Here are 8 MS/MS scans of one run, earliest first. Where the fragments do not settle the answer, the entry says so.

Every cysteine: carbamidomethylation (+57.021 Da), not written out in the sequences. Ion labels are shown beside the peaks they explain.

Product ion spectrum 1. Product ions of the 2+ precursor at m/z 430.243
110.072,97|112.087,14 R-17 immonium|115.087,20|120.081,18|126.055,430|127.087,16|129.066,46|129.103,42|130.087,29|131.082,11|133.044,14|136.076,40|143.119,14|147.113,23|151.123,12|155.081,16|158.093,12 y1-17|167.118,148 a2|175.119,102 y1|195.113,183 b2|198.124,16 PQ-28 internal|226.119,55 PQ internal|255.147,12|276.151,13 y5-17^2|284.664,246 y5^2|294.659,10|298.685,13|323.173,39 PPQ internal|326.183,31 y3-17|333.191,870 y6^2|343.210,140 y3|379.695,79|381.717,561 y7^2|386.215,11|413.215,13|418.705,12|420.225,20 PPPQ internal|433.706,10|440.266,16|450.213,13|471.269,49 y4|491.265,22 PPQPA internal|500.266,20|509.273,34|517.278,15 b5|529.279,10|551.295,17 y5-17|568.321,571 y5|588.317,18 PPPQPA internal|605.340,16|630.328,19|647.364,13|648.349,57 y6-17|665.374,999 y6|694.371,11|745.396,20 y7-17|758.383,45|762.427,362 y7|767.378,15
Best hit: PPPPQPAR
Assignment confidence: 99%
Competing matches: none found
Calculated monoisotopic mass: 858.4712 Da
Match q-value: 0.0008
Source protein: Collagen alpha-3(VI) chain (COL6A3, P12111)
Position in protein: 3081-3088
Protein's organism: Homo sapiens
Order not fixed by the main ion series: P6-A7

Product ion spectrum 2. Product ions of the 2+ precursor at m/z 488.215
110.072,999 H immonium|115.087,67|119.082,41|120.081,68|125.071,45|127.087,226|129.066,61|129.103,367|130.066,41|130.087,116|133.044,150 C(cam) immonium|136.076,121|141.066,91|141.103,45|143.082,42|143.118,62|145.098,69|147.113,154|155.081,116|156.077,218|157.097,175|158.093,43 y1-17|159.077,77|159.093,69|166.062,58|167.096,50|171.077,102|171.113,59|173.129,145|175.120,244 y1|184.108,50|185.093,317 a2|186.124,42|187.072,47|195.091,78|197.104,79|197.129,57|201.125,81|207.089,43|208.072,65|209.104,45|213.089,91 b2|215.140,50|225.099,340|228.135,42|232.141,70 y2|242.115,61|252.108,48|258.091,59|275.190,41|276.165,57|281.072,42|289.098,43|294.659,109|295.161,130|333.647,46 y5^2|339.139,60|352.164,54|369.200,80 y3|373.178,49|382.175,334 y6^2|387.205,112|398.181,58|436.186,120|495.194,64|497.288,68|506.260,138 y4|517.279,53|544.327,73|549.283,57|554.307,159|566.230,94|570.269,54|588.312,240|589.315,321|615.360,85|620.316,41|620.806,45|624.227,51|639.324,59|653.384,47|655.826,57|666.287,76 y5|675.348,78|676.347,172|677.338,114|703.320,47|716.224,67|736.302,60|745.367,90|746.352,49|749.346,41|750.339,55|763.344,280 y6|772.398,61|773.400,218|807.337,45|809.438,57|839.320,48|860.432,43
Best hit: PDPCHHGR
Assignment confidence: 99%
Competing matches: none found
Calculated monoisotopic mass: 974.4141 Da
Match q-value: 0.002
Source protein: Neurogenic locus notch homolog protein 3 (NOTCH3, Q9UM47)
Position in protein: 551-558
Protein's organism: Homo sapiens
Order not fixed by the main ion series: P1-D2

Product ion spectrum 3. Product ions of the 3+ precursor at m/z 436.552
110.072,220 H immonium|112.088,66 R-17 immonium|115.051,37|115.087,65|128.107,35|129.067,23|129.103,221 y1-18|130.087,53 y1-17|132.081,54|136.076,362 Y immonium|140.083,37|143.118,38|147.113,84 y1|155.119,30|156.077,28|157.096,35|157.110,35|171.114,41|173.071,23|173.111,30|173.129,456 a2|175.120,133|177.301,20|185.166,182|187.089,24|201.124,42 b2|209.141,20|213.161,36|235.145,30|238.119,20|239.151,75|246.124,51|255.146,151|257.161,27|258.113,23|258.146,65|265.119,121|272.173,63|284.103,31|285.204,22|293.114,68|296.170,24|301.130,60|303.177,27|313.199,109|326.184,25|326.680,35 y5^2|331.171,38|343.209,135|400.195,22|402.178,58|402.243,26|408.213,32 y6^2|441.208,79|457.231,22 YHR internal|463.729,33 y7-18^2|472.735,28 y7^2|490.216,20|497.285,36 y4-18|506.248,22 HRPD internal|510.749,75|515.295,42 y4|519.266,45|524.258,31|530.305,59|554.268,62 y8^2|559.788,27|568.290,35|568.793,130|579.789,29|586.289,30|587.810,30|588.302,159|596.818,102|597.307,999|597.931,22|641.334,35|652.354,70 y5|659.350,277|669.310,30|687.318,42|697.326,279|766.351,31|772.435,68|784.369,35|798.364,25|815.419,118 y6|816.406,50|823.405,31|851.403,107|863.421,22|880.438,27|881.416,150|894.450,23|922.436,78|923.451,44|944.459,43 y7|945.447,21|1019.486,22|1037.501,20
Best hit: TVYEYHRPDK
Assignment confidence: 95%
Competing matches: none found
Calculated monoisotopic mass: 1306.6306 Da
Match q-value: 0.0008
Source protein: Complement C5 (C5, P01031)
Position in protein: 1494-1503
Protein's organism: Homo sapiens
Order not fixed by the main ion series: T1-V2, R7-D9

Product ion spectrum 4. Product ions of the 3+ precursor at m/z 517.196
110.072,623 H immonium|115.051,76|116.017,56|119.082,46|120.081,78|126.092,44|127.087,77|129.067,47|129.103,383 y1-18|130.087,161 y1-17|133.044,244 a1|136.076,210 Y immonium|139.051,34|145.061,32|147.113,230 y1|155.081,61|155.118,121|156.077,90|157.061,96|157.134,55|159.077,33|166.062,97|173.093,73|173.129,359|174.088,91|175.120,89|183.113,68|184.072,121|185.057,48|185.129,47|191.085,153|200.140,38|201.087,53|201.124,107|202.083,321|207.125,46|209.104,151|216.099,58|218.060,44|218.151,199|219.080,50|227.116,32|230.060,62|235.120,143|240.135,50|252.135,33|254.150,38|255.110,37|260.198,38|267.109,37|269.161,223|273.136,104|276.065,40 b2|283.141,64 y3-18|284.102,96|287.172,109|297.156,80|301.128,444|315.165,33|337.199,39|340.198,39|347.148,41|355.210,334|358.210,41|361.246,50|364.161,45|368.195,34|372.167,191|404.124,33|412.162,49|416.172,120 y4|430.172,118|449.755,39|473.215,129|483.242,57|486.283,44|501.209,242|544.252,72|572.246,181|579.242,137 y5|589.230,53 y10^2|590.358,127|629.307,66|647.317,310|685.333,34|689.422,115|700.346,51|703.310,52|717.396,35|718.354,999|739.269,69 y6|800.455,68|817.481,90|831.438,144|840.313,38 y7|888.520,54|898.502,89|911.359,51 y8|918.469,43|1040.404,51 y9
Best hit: CDPHEATCYDD[Dehydrated]GK
Assignment confidence: 50%
Competing matches: CDPHEATCYD[Dehydrated]DGK (prob. 20%); something else (prob. 30%)
The site of the modification is ambiguous.

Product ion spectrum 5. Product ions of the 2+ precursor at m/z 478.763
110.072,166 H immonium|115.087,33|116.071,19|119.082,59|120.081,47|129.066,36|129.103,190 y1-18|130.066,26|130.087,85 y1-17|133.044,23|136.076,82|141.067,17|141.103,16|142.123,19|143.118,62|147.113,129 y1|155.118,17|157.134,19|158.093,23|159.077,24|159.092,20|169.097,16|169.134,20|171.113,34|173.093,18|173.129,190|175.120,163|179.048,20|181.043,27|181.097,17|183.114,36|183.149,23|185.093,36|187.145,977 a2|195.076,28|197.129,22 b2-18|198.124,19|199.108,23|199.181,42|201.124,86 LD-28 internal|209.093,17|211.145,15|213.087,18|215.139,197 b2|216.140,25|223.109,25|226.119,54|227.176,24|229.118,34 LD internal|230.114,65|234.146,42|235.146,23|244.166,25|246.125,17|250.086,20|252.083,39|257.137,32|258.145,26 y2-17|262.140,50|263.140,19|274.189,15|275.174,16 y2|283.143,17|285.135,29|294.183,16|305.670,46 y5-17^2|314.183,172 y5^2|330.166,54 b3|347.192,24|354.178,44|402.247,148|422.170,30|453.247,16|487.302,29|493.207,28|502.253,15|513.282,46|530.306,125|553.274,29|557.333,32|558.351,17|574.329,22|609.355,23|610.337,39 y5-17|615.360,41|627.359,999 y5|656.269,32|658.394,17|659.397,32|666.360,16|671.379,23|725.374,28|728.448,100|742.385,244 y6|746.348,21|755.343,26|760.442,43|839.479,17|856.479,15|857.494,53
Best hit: TLDSKHQK
Assignment confidence: 75%
Competing matches: something else (prob. 25%)

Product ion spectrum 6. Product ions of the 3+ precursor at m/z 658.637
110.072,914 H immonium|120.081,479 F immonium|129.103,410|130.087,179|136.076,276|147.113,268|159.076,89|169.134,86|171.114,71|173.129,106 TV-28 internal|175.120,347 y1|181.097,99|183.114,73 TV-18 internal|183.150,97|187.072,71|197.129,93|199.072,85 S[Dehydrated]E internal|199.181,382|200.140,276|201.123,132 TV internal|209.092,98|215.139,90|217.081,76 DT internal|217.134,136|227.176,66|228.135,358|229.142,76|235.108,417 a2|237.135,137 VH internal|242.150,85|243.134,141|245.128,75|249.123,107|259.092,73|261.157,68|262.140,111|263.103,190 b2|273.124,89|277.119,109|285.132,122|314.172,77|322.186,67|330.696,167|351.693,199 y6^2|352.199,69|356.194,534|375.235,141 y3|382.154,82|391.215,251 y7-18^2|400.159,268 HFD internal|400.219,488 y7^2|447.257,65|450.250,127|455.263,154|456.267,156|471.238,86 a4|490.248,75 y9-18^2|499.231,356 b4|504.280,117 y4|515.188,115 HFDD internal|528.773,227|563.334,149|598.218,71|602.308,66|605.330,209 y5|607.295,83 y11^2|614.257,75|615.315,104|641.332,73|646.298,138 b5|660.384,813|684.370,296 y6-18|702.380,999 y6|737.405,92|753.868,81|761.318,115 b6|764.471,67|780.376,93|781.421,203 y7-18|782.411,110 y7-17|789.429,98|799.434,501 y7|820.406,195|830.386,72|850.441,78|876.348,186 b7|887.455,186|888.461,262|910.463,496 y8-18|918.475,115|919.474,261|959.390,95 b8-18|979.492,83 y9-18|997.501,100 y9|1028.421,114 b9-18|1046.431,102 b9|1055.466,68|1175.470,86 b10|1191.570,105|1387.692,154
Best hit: DFVHFDDTS[Dehydrated]EPPTETVR
Assignment confidence: 35%
Competing matches: DFVHFDDTSE[Dehydrated]PPTETVR (prob. 30%); DFVHFDDT[Dehydrated]SEPPTETVR (prob. 20%); something else (prob. 15%)
The site of the modification is ambiguous.
Source protein: Alpha-2-macroglobulin (A2M, Q7SIH1)
Position in protein: 718-734
Protein's organism: Bos taurus

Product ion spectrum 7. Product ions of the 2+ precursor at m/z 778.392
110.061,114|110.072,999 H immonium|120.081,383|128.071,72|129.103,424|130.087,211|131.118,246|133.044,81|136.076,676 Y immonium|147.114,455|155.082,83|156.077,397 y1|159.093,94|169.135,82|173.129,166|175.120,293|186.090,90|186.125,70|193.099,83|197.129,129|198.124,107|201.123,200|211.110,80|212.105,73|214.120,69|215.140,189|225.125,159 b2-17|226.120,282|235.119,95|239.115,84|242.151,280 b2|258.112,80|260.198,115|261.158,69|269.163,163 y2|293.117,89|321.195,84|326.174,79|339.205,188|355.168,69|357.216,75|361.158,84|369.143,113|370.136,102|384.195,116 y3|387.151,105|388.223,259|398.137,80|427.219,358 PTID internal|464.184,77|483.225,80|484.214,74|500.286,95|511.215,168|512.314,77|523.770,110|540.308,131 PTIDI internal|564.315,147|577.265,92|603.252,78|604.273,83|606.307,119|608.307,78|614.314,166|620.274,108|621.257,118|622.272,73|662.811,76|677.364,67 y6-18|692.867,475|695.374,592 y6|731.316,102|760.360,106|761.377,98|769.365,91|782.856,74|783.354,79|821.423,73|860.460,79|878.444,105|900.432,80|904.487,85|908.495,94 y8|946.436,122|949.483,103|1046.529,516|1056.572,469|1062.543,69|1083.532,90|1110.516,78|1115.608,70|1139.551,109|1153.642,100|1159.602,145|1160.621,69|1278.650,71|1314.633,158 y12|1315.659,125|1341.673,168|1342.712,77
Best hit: IQGGYENVPTIDIH
Assignment confidence: 80%
Competing matches: something else (prob. 20%)

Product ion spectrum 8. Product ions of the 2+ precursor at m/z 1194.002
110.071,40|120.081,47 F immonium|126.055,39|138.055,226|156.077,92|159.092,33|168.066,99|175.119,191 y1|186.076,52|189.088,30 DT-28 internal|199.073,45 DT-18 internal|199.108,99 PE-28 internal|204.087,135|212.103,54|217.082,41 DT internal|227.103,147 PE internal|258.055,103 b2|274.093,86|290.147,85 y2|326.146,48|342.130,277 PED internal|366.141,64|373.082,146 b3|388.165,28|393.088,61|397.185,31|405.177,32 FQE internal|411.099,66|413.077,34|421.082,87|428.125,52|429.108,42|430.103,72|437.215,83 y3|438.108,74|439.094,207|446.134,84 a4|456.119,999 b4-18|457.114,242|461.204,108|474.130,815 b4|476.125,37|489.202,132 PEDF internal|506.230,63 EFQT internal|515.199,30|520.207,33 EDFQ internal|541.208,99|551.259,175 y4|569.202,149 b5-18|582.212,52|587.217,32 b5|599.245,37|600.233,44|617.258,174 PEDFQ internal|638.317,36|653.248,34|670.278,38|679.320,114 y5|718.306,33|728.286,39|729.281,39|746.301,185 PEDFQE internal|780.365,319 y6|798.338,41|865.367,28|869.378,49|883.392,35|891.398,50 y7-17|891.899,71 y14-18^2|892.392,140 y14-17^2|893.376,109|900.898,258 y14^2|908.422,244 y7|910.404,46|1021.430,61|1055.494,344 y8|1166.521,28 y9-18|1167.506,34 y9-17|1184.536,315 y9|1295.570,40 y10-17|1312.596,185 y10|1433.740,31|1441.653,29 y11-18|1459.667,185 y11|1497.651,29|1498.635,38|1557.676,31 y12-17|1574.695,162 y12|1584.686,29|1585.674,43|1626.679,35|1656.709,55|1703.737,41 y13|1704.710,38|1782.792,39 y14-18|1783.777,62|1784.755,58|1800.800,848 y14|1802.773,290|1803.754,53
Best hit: CN[Ammonia-loss]DTIPEDFQEFQTQNFDR
Assignment confidence: 75%
Competing matches: something else (prob. 25%)

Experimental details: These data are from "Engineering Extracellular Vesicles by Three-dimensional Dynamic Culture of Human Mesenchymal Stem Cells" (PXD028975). This one is from Homo sapiens. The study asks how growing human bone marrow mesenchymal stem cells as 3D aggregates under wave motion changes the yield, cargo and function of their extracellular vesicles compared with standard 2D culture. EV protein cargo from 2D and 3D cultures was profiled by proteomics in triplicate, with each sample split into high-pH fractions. EVs isolated from conditioned medium by PEG precipitation and ultracentrifugation; proteins digested on S-trap micro columns, peptides split into 5 high-pH reversed-phase fractions, analysed by LC-MS/MS on Q Exactive HF. Protease used: trypsin. Analysis was carried out on Q Exactive HF.